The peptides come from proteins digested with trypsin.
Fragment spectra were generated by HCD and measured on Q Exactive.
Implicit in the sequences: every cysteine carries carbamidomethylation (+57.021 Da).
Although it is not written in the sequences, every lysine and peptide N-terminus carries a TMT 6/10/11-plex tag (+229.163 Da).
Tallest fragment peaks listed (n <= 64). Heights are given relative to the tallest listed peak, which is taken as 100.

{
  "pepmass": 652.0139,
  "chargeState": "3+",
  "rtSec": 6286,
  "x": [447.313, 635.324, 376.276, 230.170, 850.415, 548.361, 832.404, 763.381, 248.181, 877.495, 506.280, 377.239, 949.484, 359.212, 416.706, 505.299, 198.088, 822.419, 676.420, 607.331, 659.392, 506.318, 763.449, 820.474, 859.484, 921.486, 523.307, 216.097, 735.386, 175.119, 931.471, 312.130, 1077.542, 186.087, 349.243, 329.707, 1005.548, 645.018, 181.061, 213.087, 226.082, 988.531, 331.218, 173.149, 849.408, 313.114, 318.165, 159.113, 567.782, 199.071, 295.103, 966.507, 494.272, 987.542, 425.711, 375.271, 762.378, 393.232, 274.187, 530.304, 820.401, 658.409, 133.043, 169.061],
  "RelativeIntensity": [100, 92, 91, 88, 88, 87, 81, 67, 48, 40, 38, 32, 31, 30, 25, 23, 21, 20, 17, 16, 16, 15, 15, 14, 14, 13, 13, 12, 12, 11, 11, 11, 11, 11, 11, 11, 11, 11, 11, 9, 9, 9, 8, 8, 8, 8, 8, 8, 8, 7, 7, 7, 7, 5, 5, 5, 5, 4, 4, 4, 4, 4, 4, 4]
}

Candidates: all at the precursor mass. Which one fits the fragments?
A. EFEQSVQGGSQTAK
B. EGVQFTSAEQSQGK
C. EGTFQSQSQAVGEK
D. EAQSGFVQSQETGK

EFEQSVQGGSQTAK, listed as A. The b and y ion matches total 15 for A, 2 for B, 2 for C and 2 for D.

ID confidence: 99%
Explained peaks:
* 447.313 = y2
* 635.324 = b3
* 376.276 = y1
* 230.170 = cleaved tag
* 850.415 = b5
* 548.361 = y3
* 832.404 = b5-H2O
* 763.381 = b4
* 877.495 = y7
* 506.280 = b2
* 949.484 = b6
* 359.212 = b1
* 198.088 = internal QS-H2O
* 822.419 = a5
* 676.420 = y4
* 607.331 = a3
* 659.392 = y4-NH3
* 763.449 = y5
* 820.474 = y6
* 859.484 = y7-H2O
* 921.486 = a6
* 216.097 = internal QS
* 735.386 = a4
* 931.471 = b6-H2O
* 1077.542 = b7
* 186.087 = internal QG
* 329.707 = y4-H2O++
* 1005.548 = y8
* 988.531 = y8-NH3
* 331.218 = a1
* 494.272 = y8-H2O++
* 987.542 = y8-H2O
* 658.409 = y4-H2O